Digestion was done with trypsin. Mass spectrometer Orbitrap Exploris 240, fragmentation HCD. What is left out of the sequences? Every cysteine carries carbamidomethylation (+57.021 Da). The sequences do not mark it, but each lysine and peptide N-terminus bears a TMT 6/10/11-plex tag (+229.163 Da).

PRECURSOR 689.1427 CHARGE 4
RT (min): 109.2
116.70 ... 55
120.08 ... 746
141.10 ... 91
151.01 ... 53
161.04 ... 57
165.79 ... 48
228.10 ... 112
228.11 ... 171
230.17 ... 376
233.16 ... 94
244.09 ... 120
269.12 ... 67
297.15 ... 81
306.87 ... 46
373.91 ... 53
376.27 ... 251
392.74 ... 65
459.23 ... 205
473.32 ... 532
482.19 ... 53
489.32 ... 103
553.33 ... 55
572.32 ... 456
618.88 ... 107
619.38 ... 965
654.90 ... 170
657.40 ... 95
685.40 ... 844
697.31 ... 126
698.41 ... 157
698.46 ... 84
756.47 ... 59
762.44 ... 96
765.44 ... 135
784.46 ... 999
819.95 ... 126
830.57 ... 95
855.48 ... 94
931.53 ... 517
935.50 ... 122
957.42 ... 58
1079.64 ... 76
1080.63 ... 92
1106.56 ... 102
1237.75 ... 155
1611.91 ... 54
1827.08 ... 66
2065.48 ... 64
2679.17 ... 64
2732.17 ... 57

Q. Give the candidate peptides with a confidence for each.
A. NDLIVFLADQSAPYFKPK
Conf.: 99%

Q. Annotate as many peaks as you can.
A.
immonium F 120.08
tag ion 230.17
internal DQ 244.09
y1 376.27
b2 459.23
y2 473.32
y4++ 489.32
b3 572.32
y6++ 619.38
y7++ 654.90
a4 657.40
b4 685.40
y8++ 698.41
a5 756.47
y9++ 762.44
internal PYFK 765.44
b5 784.46
y10++ 819.95
y3 830.57
y11++ 855.48
b6 931.53
y6 1237.75